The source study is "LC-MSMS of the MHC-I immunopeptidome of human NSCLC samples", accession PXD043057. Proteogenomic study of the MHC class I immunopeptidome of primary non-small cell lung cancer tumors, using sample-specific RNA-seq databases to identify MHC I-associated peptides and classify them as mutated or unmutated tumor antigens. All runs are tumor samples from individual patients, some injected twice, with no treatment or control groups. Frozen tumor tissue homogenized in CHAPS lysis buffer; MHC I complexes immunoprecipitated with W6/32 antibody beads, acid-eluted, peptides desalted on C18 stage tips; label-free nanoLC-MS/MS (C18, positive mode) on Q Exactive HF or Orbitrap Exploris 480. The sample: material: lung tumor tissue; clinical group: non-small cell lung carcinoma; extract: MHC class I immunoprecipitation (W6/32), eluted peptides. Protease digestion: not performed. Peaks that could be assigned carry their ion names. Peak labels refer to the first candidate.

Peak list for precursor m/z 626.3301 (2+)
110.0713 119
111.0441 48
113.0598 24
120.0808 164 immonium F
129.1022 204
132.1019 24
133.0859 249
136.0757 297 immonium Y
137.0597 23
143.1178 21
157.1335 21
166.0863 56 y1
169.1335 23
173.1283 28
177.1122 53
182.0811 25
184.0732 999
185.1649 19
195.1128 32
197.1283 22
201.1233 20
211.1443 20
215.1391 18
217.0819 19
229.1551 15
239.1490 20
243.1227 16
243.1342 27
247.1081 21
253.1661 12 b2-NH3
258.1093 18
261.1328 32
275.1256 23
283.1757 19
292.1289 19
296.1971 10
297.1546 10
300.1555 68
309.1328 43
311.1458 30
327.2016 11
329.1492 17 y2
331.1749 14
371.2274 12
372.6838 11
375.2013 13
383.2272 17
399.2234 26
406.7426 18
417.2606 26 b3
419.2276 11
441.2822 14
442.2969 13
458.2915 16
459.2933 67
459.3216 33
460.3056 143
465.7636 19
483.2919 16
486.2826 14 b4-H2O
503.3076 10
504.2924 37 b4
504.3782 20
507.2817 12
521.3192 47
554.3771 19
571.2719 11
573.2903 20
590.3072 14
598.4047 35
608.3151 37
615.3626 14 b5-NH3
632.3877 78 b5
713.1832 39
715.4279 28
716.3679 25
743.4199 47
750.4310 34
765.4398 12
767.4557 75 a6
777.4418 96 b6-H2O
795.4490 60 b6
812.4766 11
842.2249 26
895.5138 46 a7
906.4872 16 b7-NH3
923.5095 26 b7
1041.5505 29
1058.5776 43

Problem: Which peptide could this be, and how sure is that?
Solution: RLFSKYQYF (0.99)

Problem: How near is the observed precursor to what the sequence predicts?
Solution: The error is +0.7 ppm relative to the theoretical m/z of 626.3297.